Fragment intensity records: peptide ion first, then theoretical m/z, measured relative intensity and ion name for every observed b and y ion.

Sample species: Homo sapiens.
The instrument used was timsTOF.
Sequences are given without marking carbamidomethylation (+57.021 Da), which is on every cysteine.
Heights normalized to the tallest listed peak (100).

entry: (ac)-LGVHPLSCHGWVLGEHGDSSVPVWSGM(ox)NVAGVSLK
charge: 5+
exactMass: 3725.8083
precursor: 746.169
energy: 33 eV
peak_list:
  1264.635: 15  # y12
  1134.037: 25  # b21^2
  1100.531: 23  # b10
  1084.503: 30  # b20^2
  911.446: 23  # b16^2
  842.917: 39  # b15^2
  787.467: 48  # y8
  746.420: 37  # b7
  673.424: 34  # y7
  574.356: 40  # y6
  503.319: 100  # y5
  446.297: 14  # y4
  347.229: 24  # y3

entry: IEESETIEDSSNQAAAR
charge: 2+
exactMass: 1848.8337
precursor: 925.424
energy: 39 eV
peak_list:
  1604.692: 25  # b15
  1478.672: 26  # y14
  1391.640: 33  # y13
  1262.597: 25  # y12
  1161.549: 22  # y11
  1048.465: 66  # y10
  931.425: 28  # b8
  919.423: 43  # y9
  804.396: 41  # y8
  802.383: 31  # b7
  717.364: 34  # y7
  689.299: 52  # b6
  630.332: 41  # y6
  588.251: 26  # b5
  516.289: 36  # y5
  388.230: 45  # y4
  372.177: 57  # b3
  317.193: 35  # y3
  246.156: 100  # y2

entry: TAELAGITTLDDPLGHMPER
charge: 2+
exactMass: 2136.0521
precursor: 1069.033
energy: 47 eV
peak_list:
  1605.812: 31  # b16
  1481.705: 44  # y13
  1279.610: 57  # y11
  1201.595: 42  # b12
  1166.526: 55  # y10
  1086.568: 67  # b11
  1051.499: 100  # y9
  936.472: 54  # y8
  858.457: 37  # b9
  757.409: 53  # b8
  726.335: 25  # y6
  656.361: 37  # b7
  532.255: 91  # y4
  486.256: 54  # b5
  401.214: 51  # y3

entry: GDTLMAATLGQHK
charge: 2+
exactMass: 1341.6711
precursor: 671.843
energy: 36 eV
peak_list:
  1196.573: 7  # b12
  1170.630: 8  # y11
  1069.582: 15  # y10
  956.498: 34  # y9
  825.458: 100  # y8
  761.350: 15  # b8
  754.421: 25  # y7
  683.383: 39  # y6
  660.302: 11  # b7
  589.265: 15  # b6
  582.336: 14  # y5
  518.228: 14  # b5
  469.252: 16  # y4
  412.230: 16  # y3
  387.187: 11  # b4
  284.172: 7  # y2
  274.103: 23  # b3

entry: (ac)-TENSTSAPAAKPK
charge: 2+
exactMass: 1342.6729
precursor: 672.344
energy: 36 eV
peak_list:
  1200.622: 5  # y12
  1197.575: 8  # b12
  1071.579: 5  # y11
  972.427: 6  # b10
  957.536: 31  # y10
  901.390: 6  # b9
  870.504: 49  # y9
  830.353: 6  # b8
  769.457: 59  # y8
  733.300: 6  # b7
  682.425: 27  # y7
  662.263: 8  # b6
  611.388: 100  # y6
  575.231: 11  # b5
  514.335: 8  # y5
  474.183: 45  # b4
  443.298: 7  # y4
  387.151: 27  # b3
  372.261: 15  # y3
  273.108: 12  # b2
  244.166: 15  # y2